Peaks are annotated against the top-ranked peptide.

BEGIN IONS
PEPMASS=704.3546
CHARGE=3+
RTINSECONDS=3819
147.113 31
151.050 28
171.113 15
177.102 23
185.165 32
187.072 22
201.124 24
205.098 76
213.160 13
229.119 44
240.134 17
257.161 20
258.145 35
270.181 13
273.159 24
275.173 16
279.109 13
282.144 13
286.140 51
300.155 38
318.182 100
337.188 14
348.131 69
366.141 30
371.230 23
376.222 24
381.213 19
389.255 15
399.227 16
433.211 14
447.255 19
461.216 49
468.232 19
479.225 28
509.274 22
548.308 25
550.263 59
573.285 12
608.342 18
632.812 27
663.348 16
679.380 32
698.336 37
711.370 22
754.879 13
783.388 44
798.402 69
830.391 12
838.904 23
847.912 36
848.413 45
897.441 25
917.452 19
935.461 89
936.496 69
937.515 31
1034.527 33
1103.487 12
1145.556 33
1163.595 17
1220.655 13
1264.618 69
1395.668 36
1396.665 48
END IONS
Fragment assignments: y1 +K (147.113), y2 +Q (275.173), y3 +T (376.222), y4 +A (447.255), y5 +T (548.308), y6 +Y (711.370), y7 +S (798.402), y8 +H (935.461), y8++ (468.232), y9 +V (1034.527), y11 +TT[Formyl] (1264.618), y11++ (632.812), y12 +M (1395.668), y12++ (698.336), y13++ +L (754.879), y14++ +G (783.388), y15++ +E (847.912), y16++ +V (897.441), b2 +FG (205.098), b3 +I (318.182), y2-H2O (257.161), y2-NH3 (258.145), y8-H2O (917.452), y10-H2O (1145.556), y10-H2O++ (573.285), y15-H2O++ (838.904), a2 (177.102), int(GI) (171.113), int(IV-CO) (185.165), int(EG) (187.072), int(VE-CO) (201.124), int(IV) (213.160), int(VE) (229.119), int(GIV) (270.181), int(EGL-H2O) (282.144), int(VEG) (286.140), int(EGL) (300.155), int(GIVE) (399.227), y15++ M+1 (848.413), y12 M+1 (1396.665)
Candidates, best first:
- FGIVEGLMTT[Formyl]VHSYTATQK | 50%
- FGIVEGLMT[Formyl]TVHSYTATQK | 40%
The site of the modification is ambiguous.
Protein: Glyceraldehyde-3-phosphate dehydrogenase (FUG_LOCUS356247, A0A2H3FL45)
Taxon: Gibberella zeae

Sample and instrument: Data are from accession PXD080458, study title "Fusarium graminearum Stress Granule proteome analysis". This sample is of Fusarium graminearum origin. Sample details: extract: stress granule-enriched fraction. The enzyme used for digestion was trypsin. Mass spectrometer used: Q Exactive.